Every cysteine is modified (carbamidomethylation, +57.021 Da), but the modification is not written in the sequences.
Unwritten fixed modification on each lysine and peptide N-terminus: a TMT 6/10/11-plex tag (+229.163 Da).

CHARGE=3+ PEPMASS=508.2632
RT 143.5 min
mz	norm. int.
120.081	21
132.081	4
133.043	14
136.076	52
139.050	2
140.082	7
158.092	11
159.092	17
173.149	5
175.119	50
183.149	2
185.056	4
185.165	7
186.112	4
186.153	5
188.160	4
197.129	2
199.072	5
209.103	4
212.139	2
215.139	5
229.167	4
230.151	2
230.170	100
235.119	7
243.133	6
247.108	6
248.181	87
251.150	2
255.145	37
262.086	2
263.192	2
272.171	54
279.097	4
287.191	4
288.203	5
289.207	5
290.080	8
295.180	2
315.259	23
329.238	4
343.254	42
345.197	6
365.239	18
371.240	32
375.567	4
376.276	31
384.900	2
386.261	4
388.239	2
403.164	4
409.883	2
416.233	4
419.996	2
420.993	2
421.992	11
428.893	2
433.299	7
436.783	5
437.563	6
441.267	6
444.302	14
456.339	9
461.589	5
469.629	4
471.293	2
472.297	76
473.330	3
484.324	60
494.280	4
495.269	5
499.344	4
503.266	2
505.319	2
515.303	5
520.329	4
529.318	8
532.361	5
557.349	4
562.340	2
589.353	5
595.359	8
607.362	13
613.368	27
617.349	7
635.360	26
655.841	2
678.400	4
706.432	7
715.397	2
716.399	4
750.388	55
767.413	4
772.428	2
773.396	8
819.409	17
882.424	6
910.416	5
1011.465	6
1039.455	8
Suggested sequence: IEYDCELVPR
Estimated probability: 0.99
Mods: only the fixed ones | Formula: C64[13C]4H108N15[15N]O21S | Intensity explained: 63% | Cleavages seen: 9 of 9 | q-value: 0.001 | From protein: Protein RCC2 (RCC2, Q9P258) | Species: Homo sapiens
Fragment annotation:
- 133.04: Imm-C(cam)
- 136.08: Imm-Y
- 158.09: y(1)-NH3
- 175.12: y(1)
- 197.13: int. VP
- 215.14: int. EL-CO
- 230.17: tag ion
- 243.13: int. EL
- 255.15: y(2)-NH3
- 262.09: int. CE-CO
- 272.17: y(2)
- 279.10: int. YD
- 290.08: int. CE
- 315.26: a(1)
- 343.25: b(1)
- 371.24: y(3)
- 403.16: int. CEL
- 444.30: a(2)
- 472.30: b(2)
- 484.32: y(4)
- 595.36: y(5)-H2O
- 607.36: a(3)
- 613.37: y(5)
- 617.35: b(3)-H2O
- 635.36: b(3)
- 750.39: b(4)
- 773.40: y(6)
- 882.42: a(5)
- 910.42: b(5)
- 1011.47: a(6)
- 1039.46: b(6)

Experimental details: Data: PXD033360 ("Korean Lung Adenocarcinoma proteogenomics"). The biological material was derived from Homo sapiens. For digestion, trypsin was used. Instrument = Q Exactive; fragmentation = HCD.